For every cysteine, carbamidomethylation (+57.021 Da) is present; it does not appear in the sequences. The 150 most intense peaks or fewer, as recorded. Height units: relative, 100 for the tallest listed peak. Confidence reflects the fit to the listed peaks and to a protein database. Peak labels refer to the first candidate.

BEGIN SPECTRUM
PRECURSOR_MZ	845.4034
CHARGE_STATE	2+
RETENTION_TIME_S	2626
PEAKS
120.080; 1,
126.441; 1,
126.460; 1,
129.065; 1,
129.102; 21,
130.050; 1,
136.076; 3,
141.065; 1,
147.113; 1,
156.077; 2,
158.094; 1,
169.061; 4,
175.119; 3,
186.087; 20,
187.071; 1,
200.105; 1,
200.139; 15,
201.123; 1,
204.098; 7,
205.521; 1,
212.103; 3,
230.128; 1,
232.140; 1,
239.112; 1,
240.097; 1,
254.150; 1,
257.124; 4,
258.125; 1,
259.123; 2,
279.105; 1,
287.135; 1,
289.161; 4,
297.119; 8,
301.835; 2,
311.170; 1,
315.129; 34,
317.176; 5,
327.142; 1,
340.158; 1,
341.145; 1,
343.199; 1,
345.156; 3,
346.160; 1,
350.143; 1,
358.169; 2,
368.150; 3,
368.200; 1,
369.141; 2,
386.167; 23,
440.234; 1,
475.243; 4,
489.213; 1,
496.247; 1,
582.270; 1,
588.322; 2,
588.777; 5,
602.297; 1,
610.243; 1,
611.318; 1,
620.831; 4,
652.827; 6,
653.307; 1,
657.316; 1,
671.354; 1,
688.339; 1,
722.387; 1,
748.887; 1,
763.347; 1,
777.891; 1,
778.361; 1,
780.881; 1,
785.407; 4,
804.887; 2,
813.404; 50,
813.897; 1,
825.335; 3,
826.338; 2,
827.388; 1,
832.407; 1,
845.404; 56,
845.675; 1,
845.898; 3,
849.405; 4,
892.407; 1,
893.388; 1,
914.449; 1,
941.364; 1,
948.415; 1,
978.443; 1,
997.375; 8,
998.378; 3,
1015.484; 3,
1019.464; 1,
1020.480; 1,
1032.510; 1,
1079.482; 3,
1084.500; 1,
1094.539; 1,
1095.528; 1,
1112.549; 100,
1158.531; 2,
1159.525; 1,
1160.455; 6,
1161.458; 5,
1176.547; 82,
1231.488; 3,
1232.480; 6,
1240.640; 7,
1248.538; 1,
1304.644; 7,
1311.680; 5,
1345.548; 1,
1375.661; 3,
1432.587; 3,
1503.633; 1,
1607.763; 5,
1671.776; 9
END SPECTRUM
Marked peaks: 130.050 (b1), 158.094 (y1-NH3), 169.061 (b2-H2O), 175.119 (y1), 187.071 (b2), 232.140 (y2), 257.124 (GQA internal), 287.135 (a3), 289.161 (y3), 297.119 (b3-H2O), 315.129 (b3), 358.169 (a4), 368.150 (b4-H2O), 369.141 (b4-NH3), 386.167 (b4), 475.243 (y4), 496.247 (b5-H2O), 588.322 (y5), 588.777 (y10 2+), 611.318 (b6), 652.827 (y11 2+), 688.339 (y12 2+), 748.887 (y14-CH4SO 2+), 780.881 (y14 2+), 785.407 (y7-CH4SO), 813.404 (p-CH4SO 2+), 845.404 (p 2+), 849.405 (y7), 914.449 (y8-CH4SO), 978.443 (y8), 1079.482 (y9), 1112.549 (y10-CH4SO), 1158.531 (y10-H2O), 1159.525 (y10-H2O 13C), 1176.547 (y10), 1240.640 (y11-CH4SO), 1304.644 (y11), 1311.680 (y12-CH4SO), 1375.661 (y12)
Proposed sequence: [Acetyl]-SGQAKPTENM[Oxidation]LWGGR
Conf.: 0.99
Could also be: none
Modifications: acetylation on the N-terminus and oxidation on M10
Calculated mass: 1688.7941 Da
Error: -1.1 ppm
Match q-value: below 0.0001
Protein's organism: Sordaria macrospora
Neutral mass: 1688.792 Da
Likely co-fragmented peptide: WASLAYGDSQCMGSR (2+), giving 258.125 (b2), 345.156 (b3), 610.243 (y5), 825.335 (y7), 997.375 (y9), 1231.488 (y11)

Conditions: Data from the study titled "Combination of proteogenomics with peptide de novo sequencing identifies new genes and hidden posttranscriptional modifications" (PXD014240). This sample is of Sordaria macrospora origin. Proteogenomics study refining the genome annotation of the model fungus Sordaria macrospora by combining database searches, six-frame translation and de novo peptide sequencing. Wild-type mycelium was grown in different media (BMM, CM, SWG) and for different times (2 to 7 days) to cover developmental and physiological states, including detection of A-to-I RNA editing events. Enzymatic digestion was performed using trypsin.